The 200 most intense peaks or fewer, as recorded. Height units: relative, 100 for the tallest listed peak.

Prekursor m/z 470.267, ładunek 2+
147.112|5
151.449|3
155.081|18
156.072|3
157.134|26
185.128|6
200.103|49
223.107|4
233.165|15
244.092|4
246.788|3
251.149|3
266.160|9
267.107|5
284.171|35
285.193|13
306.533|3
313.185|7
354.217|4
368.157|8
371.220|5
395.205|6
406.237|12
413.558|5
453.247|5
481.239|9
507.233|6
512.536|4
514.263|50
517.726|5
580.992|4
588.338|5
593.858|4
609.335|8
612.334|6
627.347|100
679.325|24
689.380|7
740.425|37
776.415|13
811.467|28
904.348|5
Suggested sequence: GAAILTEHK
Confidence in the match: almost certain, 99%
Not ruled out: -
Calculated mass: 938.5185 Da
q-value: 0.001
Observed mass: 938.519 Da
Residues whose order the peaks leave open: G1-A2, T6-E7
Assigned peaks:
y1: 147.112
internal AI-CO: 157.134
internal AI: 185.128
b3: 200.103
y2-H2O: 266.160
internal EH: 267.107
y2: 284.171
a4: 285.193
b4: 313.185
internal TEH: 368.157
y3-H2O: 395.205
y7^2+: 406.237
internal LTEH: 481.239
y4: 514.263
y5-H2O: 609.335
y5: 627.347
y6: 740.425
y7: 811.467

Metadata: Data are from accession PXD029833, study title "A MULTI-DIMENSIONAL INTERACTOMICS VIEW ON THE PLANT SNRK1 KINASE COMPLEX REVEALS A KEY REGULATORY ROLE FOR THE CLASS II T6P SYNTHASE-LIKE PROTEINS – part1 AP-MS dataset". The sample was sourced from Arabidopsis thaliana. Protein cleavage by trypsin.